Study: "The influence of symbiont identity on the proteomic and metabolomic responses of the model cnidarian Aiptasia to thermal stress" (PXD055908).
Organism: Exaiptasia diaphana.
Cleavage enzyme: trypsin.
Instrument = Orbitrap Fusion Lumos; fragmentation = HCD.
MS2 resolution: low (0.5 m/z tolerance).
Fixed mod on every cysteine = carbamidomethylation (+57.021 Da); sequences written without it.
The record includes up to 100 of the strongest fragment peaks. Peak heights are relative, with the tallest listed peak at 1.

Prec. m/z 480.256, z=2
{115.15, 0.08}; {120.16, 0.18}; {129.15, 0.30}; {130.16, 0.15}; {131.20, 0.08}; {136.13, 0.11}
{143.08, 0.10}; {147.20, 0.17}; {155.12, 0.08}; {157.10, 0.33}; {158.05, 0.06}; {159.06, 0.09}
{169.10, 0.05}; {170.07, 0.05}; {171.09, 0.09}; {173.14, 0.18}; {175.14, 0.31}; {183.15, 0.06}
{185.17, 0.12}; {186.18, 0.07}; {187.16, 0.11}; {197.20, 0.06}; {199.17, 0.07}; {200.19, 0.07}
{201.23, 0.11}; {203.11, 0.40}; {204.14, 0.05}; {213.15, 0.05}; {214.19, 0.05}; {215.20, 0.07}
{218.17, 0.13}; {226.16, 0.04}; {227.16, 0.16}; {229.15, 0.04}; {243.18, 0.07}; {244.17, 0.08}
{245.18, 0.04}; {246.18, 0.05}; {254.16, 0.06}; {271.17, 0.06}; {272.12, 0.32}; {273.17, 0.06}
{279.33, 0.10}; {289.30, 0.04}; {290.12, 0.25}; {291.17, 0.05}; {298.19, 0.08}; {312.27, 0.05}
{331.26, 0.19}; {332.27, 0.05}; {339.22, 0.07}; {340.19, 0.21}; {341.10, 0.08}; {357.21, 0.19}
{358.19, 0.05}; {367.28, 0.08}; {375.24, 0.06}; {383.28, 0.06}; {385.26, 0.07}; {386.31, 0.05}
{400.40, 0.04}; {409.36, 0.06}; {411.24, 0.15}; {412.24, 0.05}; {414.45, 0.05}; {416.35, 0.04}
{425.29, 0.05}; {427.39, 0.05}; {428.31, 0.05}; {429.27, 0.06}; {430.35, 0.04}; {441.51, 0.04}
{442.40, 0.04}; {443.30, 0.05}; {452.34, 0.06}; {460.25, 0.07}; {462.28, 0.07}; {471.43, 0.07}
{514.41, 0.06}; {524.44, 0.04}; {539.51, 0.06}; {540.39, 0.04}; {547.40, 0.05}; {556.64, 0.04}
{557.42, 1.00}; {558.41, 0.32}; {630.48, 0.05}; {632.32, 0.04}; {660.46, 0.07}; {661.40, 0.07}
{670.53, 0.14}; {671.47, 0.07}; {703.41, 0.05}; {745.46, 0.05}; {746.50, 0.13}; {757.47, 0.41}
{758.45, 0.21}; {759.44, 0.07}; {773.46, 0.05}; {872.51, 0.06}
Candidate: SDSLPELAK - 99%
Modifications: none
Formula: C41H70N10O16
Theoretical neutral mass: 958.4971 Da
Matched intensity: 46%
Taxon: Exaiptasia diaphana
Measured neutral mass: 958.497 Da
Order not shown by the fragments: none
Peaks accounted for: y1 at 147.20, y2 at 218.17, y3 at 331.26, y4 at 460.25, y5 at 557.42, y5^2 at 279.33, y6 at 670.53, y7 at 757.47, y8 at 872.51, b2 at 203.11, b3 at 290.12, y1-18 at 129.15, y2-18 at 200.19, y2-17 at 201.23, y4-17 at 443.30, b2-18 at 185.17, b3-18 at 272.12, b4-18 at 385.26, a2 at 175.14, y5+i at 558.41, y6+i at 671.47, y7+i at 758.45